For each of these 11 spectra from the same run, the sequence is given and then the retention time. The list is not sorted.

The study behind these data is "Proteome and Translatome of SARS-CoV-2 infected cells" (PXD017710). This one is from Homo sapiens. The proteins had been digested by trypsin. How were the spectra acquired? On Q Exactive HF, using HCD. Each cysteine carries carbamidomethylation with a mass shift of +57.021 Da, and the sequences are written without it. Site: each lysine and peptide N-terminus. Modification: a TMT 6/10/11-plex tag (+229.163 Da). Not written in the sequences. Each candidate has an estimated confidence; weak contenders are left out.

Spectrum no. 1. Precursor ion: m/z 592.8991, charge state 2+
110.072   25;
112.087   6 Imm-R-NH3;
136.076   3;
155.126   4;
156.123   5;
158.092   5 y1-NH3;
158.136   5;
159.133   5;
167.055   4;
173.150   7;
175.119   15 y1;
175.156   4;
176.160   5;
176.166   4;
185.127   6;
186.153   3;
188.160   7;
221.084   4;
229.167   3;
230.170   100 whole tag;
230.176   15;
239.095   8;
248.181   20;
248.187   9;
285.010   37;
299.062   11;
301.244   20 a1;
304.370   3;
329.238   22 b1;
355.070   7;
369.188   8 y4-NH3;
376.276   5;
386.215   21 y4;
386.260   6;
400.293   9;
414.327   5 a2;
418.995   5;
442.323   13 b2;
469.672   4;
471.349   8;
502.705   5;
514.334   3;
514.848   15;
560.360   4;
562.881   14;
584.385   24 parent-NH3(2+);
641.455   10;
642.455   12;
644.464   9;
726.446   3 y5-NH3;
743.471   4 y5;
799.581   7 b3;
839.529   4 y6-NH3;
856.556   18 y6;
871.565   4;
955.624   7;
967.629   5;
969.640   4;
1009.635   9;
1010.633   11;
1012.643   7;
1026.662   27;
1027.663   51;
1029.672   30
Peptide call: VLKPGGR (90%)
Eluted at 24.7 min

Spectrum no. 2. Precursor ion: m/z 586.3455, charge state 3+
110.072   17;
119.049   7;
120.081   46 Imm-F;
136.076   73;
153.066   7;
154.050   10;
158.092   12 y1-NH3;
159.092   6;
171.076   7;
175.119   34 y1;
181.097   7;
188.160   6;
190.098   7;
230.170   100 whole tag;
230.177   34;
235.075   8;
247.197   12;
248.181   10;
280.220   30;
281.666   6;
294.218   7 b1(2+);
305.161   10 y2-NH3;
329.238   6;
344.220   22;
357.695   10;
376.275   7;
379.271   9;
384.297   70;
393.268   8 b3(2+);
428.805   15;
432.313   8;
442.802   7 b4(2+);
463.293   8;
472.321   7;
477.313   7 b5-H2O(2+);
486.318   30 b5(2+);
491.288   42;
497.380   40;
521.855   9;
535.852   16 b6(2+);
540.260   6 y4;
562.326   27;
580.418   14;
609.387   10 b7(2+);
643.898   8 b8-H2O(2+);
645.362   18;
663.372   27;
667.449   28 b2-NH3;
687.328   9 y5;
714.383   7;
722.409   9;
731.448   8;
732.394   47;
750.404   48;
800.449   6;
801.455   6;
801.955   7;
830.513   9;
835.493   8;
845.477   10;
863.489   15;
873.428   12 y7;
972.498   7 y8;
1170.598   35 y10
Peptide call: KPTVSVFSMFR (99%)
Eluted at 97.5 min

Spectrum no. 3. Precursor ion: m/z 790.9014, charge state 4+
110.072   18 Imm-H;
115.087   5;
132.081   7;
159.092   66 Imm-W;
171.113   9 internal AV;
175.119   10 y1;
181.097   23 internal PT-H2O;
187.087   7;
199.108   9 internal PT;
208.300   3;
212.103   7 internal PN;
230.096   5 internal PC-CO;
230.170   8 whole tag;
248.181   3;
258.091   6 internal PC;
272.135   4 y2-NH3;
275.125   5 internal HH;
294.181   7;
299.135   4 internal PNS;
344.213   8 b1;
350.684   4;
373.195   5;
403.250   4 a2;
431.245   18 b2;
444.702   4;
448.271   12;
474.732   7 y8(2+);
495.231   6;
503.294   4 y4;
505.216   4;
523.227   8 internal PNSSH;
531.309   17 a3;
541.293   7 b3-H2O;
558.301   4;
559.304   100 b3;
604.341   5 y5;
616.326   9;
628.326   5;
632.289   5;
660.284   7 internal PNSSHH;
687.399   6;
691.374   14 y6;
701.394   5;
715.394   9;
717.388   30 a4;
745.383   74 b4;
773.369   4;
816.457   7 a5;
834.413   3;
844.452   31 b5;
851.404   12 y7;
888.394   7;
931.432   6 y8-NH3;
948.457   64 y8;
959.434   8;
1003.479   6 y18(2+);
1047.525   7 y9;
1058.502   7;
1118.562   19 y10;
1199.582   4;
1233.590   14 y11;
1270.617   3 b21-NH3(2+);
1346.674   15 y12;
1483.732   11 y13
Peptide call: NSQWVPTLPNSSHHLDAVPCSTTINR (99%)
Eluted at 74.6 min

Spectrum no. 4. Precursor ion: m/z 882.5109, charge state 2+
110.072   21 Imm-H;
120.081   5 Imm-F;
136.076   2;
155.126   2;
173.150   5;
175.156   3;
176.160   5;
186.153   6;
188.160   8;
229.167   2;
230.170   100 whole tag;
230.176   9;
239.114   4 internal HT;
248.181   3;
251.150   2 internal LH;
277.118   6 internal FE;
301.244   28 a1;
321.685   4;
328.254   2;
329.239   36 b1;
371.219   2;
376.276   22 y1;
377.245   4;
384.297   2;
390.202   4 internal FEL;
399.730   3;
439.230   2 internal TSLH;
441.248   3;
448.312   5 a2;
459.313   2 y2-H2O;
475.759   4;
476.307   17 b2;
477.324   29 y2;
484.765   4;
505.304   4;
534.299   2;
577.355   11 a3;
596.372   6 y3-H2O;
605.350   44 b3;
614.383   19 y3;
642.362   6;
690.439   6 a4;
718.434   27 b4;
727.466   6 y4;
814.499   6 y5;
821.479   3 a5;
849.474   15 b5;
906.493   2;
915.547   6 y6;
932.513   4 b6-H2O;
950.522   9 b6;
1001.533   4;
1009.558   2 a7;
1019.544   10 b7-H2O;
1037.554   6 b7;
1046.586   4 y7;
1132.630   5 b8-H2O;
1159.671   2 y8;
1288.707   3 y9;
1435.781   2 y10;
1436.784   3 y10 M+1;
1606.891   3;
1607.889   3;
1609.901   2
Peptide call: VFELMTSLHTK (99%)
Eluted at 104.1 min

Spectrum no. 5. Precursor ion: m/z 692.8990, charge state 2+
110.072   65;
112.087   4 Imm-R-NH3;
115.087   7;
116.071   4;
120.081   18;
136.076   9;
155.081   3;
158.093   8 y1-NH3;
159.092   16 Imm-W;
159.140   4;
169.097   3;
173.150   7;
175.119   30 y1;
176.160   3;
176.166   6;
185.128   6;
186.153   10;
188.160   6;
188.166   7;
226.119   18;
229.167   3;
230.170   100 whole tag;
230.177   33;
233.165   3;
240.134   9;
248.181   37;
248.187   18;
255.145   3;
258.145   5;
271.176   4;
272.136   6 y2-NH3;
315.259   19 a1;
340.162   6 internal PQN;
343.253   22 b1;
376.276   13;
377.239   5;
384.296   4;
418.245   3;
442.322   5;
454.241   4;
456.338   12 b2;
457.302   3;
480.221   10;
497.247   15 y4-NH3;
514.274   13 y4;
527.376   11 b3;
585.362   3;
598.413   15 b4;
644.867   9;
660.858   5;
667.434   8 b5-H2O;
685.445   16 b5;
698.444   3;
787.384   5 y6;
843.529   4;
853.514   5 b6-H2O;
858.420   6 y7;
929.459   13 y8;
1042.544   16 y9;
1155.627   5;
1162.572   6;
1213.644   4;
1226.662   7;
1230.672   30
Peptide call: ILAASWPQNR (99%)
Eluted at 73.7 min

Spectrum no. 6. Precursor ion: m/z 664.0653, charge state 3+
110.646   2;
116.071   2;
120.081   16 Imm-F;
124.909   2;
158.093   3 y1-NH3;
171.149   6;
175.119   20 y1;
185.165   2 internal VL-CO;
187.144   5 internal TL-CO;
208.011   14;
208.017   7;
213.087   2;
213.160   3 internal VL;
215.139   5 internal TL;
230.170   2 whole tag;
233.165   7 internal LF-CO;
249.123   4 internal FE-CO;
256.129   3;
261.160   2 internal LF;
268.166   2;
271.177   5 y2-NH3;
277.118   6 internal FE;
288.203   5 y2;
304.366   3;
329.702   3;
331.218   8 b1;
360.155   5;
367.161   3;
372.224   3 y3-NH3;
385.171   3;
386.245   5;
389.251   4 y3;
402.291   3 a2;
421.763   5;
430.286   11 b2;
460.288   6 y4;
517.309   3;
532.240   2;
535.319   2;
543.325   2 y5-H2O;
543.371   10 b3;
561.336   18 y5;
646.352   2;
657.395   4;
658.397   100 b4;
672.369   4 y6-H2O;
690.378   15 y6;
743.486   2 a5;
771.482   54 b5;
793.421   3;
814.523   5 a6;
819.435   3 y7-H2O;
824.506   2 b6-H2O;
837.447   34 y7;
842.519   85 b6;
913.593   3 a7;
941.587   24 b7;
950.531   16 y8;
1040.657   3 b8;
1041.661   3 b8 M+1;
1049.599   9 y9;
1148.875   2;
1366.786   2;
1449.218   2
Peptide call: TVLDLAVVLFETATLR (99%)
Eluted at 129.6 min

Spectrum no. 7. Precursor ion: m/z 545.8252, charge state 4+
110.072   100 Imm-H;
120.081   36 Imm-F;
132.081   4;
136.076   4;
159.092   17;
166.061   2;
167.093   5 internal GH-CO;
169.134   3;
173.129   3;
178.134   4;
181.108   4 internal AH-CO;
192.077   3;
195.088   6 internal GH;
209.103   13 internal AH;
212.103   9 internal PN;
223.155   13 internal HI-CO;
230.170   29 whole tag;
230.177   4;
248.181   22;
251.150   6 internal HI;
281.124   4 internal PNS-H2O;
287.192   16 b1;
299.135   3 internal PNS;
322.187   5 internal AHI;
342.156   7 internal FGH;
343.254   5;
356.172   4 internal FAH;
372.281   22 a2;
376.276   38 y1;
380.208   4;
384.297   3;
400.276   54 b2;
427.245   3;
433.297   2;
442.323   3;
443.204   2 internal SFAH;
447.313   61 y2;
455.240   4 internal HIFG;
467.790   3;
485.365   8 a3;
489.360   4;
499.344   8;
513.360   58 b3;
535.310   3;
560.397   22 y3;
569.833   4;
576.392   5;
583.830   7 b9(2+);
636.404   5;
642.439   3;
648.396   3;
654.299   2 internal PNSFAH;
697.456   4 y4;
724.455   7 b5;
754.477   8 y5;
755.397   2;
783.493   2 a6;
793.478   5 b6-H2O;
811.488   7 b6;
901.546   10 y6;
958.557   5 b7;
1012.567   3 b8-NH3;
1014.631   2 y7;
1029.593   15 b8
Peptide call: GIIPNSFAHIFGHIAK (99%)
Eluted at 111.6 min

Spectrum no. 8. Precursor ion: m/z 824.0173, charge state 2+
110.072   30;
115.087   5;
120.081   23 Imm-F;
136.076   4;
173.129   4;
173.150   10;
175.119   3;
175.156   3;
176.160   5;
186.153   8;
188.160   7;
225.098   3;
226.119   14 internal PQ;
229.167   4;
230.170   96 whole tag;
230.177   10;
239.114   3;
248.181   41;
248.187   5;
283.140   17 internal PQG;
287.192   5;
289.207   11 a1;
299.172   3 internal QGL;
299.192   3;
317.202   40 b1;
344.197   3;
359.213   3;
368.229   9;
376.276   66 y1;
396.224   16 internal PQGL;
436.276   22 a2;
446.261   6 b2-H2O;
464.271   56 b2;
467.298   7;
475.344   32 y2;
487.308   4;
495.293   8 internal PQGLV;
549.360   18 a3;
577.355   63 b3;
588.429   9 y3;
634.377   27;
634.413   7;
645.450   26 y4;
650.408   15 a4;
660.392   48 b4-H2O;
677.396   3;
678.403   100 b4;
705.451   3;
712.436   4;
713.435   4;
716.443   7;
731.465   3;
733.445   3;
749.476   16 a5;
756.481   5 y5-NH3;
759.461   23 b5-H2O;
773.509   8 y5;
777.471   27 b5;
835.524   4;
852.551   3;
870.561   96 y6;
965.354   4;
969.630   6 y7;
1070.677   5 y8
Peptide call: SFLTVPQGLVK (99%)
Eluted at 110.6 min

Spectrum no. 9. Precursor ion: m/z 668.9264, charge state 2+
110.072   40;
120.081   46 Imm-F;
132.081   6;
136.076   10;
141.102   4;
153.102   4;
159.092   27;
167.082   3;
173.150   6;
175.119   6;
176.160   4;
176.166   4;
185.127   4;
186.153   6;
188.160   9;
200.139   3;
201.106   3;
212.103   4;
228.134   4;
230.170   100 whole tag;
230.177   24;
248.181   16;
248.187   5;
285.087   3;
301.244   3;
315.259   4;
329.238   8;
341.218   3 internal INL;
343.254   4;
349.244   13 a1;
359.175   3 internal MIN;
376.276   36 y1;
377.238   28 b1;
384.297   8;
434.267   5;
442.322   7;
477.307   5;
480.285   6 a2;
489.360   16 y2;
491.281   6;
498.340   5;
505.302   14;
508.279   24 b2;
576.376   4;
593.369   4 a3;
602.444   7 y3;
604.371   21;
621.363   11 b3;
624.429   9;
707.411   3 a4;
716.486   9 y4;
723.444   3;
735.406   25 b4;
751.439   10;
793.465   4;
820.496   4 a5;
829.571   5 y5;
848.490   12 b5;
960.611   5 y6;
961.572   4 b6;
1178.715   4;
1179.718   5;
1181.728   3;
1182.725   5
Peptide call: FMINLLK (99%)
Eluted at 124.0 min

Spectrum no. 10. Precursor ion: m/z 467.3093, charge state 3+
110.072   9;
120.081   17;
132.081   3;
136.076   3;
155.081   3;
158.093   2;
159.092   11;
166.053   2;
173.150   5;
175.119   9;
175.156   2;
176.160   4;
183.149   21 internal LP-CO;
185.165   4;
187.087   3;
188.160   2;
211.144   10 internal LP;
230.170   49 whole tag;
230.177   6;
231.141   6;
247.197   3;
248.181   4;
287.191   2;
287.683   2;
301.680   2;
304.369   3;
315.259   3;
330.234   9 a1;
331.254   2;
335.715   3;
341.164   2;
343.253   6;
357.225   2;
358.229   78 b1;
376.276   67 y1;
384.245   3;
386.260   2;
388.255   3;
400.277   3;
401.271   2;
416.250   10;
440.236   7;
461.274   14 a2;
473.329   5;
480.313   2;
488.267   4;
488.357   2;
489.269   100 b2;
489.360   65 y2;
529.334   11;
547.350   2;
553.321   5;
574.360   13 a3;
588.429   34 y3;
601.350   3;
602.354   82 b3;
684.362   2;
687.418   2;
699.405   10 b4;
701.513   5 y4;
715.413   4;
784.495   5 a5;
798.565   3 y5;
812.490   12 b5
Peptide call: QMLPIVLK (99%)
Eluted at 106.2 min

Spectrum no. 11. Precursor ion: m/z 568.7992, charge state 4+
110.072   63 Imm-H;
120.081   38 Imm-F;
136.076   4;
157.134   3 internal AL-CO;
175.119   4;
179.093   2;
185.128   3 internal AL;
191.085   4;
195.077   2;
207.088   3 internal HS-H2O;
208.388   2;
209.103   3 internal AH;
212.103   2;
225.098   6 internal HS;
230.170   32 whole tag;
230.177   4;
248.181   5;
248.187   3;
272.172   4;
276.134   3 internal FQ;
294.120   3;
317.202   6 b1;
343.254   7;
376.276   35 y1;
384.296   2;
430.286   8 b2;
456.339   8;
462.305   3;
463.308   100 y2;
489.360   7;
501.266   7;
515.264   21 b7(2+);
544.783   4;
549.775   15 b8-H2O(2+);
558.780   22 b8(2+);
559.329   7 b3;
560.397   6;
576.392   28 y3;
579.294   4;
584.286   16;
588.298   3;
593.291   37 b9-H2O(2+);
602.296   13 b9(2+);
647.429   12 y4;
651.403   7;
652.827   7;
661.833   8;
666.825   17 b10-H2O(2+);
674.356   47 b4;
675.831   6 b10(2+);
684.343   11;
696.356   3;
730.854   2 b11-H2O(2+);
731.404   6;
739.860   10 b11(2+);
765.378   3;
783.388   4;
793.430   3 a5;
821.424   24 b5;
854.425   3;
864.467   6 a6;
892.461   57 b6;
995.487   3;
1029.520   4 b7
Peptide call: SIEDFAHSSFQM[+15.9949]ALSK (99%)
Eluted at 100.7 min